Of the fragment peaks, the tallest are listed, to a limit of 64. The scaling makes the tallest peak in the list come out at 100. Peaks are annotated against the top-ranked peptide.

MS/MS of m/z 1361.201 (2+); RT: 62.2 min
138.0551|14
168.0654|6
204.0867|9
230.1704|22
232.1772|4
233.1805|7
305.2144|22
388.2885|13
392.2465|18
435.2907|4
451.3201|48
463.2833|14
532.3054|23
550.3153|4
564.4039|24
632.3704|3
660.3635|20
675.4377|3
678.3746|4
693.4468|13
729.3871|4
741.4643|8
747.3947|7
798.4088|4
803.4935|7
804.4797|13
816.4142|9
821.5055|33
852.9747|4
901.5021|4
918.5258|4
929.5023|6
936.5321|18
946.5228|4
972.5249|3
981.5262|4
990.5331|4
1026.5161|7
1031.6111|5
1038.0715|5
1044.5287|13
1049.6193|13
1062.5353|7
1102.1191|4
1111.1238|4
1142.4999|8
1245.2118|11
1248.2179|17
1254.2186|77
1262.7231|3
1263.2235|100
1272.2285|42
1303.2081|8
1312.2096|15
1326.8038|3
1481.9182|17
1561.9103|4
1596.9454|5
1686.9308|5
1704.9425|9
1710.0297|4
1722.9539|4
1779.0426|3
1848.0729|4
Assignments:
y1+ +K(+304.21)	451.3201
y2+ +L	564.4039
y3+ +E	693.4468
y4+ +Q	821.5055
y5+ +D	936.5321
y6+ +L	1049.6193
y7+ +K(+304.21)	1481.9182
y7++	741.4643
y8+ +D	1596.9454
y9+ +L	1710.0297
b1+ +(+304.21)-S	392.2465
b2+ +A	463.2833
b3+ +S	550.3153
b4+ +Q	678.3746
y3-H2O+	675.4377
y4-H2O+	803.4935
y4-NH3+	804.4797
y5-H2O+	918.5258
y6-H2O+	1031.6111
y10-H3PO4+	1779.0426
b3-H2O+	532.3054
b4-H2O+	660.3635
b5-H3PO4+	747.3947
b8-H3PO4+	1142.4999
a2+	435.2907
p-H3PO4++	1312.2096
tag ion	305.2144
Best hit: (+304.21)-SASQS(+79.97)S(+79.97)LDK(+304.21)LDQELK(+304.21)
Posterior probability: 99%
Modifications: a TMTpro tag on the N-terminus, phosphorylation on S5, phosphorylation on S6, a TMTpro tag on K9 and a TMTpro tag on K15
Elemental formula: C92[13C]21H194N22[15N]6O43P2
Theoretical neutral mass: 2720.3856 Da
Cleavages seen: 13 of 14
Protein: C-Jun-amino-terminal kinase-interacting protein 4 (SPAG9, O60271)
Position in protein: 728-742
Residues whose order the peaks leave open: none

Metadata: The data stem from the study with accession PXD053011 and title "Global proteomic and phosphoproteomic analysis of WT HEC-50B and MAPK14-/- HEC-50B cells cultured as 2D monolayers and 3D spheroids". The origin of the sample is Homo sapiens. Conditions of this sample: strain: HEC-50B; material: cells; time: 12 days culture; extract: phosphopeptides (Fe-NTA enrichment); mixed conditions: wild type and MAPK14 knockout, 2D monolayer and 3D spheroid; fraction: 1. Digestion of the proteins employed trypsin. Note that the data were acquired on Orbitrap Exploris 480 with HCD fragmentation.